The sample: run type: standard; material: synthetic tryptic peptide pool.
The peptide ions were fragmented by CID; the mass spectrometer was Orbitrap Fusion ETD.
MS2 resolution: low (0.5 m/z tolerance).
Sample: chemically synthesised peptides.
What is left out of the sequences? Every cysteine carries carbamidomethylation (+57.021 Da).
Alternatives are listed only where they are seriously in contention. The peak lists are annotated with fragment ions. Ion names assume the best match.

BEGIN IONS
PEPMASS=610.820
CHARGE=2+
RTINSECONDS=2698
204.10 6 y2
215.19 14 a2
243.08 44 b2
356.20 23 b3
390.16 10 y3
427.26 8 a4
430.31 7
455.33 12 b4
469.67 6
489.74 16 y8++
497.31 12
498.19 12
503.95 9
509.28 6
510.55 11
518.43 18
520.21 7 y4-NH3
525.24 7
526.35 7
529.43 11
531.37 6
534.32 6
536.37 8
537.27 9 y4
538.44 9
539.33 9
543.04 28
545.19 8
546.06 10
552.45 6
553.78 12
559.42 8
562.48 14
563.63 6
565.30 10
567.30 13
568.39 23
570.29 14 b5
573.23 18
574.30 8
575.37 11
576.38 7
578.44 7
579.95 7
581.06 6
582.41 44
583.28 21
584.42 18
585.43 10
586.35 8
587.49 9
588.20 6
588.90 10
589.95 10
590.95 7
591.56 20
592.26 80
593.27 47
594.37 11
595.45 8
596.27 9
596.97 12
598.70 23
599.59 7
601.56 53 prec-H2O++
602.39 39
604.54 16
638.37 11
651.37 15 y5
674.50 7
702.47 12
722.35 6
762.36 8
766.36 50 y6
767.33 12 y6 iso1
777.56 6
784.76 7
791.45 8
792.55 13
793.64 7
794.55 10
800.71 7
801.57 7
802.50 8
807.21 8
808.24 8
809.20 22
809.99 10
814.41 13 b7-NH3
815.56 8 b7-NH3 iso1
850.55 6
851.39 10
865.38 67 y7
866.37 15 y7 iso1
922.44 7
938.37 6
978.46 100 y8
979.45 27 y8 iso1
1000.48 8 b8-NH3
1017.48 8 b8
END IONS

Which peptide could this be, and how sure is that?
1. LEIVDNFWGK, probability 99%

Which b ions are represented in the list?
b2, b3, b4, b5 and b8.

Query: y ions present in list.
y2, y3, y4, y5, y6, y7 and y8.

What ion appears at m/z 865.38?
Peak at m/z 865.38, assigned y7: the last 7 residues (VDNFWGK), charge 1+.

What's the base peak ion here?
The ion at m/z 978.46 is y8, corresponding to the last 8 residues (IVDNFWGK), charge 1+.